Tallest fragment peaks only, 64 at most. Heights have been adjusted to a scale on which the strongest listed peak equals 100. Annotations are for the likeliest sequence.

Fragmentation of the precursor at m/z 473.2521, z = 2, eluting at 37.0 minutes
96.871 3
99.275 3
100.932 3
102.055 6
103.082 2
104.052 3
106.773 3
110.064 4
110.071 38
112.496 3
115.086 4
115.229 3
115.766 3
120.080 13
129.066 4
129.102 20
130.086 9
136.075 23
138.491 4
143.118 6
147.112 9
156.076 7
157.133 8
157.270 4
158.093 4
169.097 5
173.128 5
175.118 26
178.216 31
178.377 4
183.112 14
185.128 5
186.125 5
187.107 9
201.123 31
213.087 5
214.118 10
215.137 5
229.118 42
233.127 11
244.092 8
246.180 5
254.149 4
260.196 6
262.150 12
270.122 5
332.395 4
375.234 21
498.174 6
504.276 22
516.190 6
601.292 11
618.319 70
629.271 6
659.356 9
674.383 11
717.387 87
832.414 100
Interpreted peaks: y1 at 175.12, y2 at 262.15, y3 at 375.23, y4 at 504.28, y5 at 618.32, y6 at 717.39, y7 at 832.41, b2 at 229.12, y1-NH3 at 158.09, y5-NH3 at 601.29, a2 at 201.12, int(VN-CO) at 186.13, int(VN) at 214.12, int(NE) at 244.09, E immonium at 102.06
Candidate: IDVNEISR [secure, 99%]
Modified residues: none | Formula: C39H68N12O15 | Calculated monoisotopic mass: 944.4927 Da | Precursor mass error: -3.2 ppm | Bond coverage: 7 of 7 | Species: Homo sapiens | Neutral mass: 944.490 Da | Order taken from the database: none

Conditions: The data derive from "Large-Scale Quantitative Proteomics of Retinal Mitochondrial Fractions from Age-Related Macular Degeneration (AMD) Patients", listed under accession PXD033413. The sample under study is from Homo sapiens. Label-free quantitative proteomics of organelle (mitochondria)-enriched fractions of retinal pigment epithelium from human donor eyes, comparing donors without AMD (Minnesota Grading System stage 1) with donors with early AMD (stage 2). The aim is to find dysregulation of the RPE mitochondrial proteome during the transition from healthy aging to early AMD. The sample: material: retinal pigment epithelium, organelle-enriched fraction; clinical group: early AMD (Minnesota Grading System stage 2). Digestion protease: trypsin. The experiment used Orbitrap Fusion Lumos as its mass spectrometer.